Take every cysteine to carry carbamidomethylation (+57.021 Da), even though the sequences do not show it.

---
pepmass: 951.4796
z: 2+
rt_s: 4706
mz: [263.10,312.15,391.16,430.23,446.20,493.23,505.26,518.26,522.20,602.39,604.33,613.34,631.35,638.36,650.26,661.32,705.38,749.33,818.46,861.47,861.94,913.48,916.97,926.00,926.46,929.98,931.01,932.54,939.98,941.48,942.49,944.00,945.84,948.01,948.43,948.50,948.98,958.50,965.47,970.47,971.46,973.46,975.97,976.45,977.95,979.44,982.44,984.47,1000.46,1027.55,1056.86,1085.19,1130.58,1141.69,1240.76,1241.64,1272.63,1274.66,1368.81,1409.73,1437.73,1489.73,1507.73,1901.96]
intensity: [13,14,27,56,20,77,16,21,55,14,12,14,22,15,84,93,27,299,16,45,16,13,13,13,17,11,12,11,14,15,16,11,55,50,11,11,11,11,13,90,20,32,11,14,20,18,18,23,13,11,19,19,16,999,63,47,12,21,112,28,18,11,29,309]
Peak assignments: y4 at 493.23, b5 at 518.26, b6 at 631.35, y6 at 661.32, b10 at 1027.55, b12 at 1241.64, b14 at 1409.73, parent at 1901.96
Proposed sequence: AIADFIGPEIDVPAPDVY [very likely, 85%]; or other [long shot, 15%]
PTMs: none; Elemental formula: C89H132N18O28; Precursor error: -0.6 ppm; Intensity explained: 19%; Backbone bonds with an ion: 5 of 17; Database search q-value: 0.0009; Protein: Glutamate dehydrogenase (CPM_1207, A0A1N5V2F4); Taxon: Cuniculiplasma divulgatum; Specificity: one end was not made by the enzyme

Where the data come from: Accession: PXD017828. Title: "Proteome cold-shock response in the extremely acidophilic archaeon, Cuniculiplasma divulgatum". The sample originates from Cuniculiplasma divulgatum. Peptides were generated by digestion with trypsin.